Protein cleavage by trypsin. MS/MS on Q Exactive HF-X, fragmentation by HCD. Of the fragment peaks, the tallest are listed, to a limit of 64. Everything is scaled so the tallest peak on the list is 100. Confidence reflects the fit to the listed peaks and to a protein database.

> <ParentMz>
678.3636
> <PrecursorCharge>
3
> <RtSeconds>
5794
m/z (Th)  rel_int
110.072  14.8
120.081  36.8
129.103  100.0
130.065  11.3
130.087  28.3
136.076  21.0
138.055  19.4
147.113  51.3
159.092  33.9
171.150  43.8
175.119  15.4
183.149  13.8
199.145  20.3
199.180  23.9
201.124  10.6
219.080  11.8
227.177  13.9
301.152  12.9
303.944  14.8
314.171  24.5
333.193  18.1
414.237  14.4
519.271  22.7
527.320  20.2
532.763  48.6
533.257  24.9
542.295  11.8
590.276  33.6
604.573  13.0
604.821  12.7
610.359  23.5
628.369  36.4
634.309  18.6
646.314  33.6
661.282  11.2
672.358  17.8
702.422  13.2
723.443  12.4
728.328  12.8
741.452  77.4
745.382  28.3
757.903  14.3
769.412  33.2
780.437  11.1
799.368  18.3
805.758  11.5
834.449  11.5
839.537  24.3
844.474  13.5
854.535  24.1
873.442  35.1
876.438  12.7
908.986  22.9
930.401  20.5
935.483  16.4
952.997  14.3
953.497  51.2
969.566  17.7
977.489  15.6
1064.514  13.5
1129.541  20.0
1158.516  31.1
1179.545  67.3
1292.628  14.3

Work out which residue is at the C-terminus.
That is lysine (K).

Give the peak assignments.
| m/z | ion |
|---|---|
| 147.113 | y1 |
| 333.193 | y2 |
| 519.271 | y3 |
| 876.438 | y6 |
| 977.489 | y7 |
| 1064.514 | y8 |
| 532.763 | y8++ |
| 1179.545 | y9 |
| 590.276 | y9++ |
| 1292.628 | y10 |
| 952.997 | y16++ |
| 301.152 | b3 |
| 414.237 | b4 |
| 527.320 | b5 |
| 628.369 | b6 |
| 741.452 | b7 |
| 854.535 | b8 |
| 969.566 | b9 |
| 757.903 | b14++ |
| 129.103 | y1-H2O |
| 130.087 | y1-NH3 |
| 610.359 | b6-H2O |
| 723.443 | b7-H2O |
| 935.483 | b16-NH3++ |
| 672.358 | prec-H2O+++ |
| 199.180 | internal IL-CO |
| 227.177 | internal IL |
| 159.092 | immonium W |

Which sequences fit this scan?
KGDILTLLN(deam)STNKDWWK
Posterior probability: 99%

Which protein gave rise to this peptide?
Spectrin alpha chain, non-erythrocytic 1 (Sptan1, P16546), residues 990 to 1006.